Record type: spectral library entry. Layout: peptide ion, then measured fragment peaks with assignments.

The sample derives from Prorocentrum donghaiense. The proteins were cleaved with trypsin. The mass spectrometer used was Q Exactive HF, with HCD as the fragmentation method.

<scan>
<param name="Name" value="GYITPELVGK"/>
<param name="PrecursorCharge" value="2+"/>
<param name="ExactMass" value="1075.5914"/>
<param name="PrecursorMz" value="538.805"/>
<mz_values>101.071 101.817 110.071 120.081 129.102 130.086 136.075 143.117 147.112 166.050 171.111 175.117 183.076 187.145 193.097 199.108 199.207 199.894 200.102 204.134 215.138 219.407 220.757 221.091 227.101 235.106 295.182 303.202 328.150 340.185 411.256 416.286 435.225 439.257 441.234 642.379 673.636 699.394 743.429 856.509 877.465</mz_values>
<intensity_values>5 3 4 17 18 14 72 6 16 3 3 4 4 10 100 4 3 4 4 13 19 5 3 32 15 4 3 6 5 22 4 11 4 7 5 49 3 3 23 13 5</intensity_values>
<annotation>"" "" "" "" "y1-H2O" "y1-NH3" "imm(Y)" "" "y1" "" "internal TP-CO" "" "" "internal IT-CO" "a2" "internal TP" "" "" "" "y2" "internal IT" "" "" "b2" "internal PE" "" "" "y3" "internal TPE" "internal PEL" "" "y4" "b4" "internal PELV" "internal ITPE" "y6" "" "" "y7" "y8" ""</annotation>
</scan>
Conf.: 0.99

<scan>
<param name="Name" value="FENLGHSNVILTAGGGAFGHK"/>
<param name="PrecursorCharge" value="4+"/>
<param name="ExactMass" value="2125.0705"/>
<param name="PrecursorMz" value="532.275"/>
<mz_values>102.055 107.403 110.072 120.081 129.102 130.087 136.075 145.097 147.113 156.076 157.134 173.129 175.118 185.164 190.053 197.129 199.178 215.138 233.164 249.123 277.117 304.376 341.191 481.443 488.260 616.317 646.381 673.343 722.358 730.366 801.396 902.450 998.464 1111.536 1310.687 1361.732</mz_values>
<intensity_values>4 3 14 100 17 5 4 6 12 3 3 3 5 6 13 4 4 3 5 18 6 13 4 3 5 4 4 3 3 21 6 6 6 4 3 3</intensity_values>
<annotation>"imm(E)" "" "imm(H)" "imm(F)" "y1-H2O" "y1-NH3" "" "" "y1" "" "" "" "" "" "" "internal LT-H2O" "" "internal LT" "" "a2" "b2" "" "y3" "" "y4" "y6" "" "y7" "" "y8" "y9" "y10" "b9" "b10" "" ""</annotation>
</scan>
Conf.: 0.99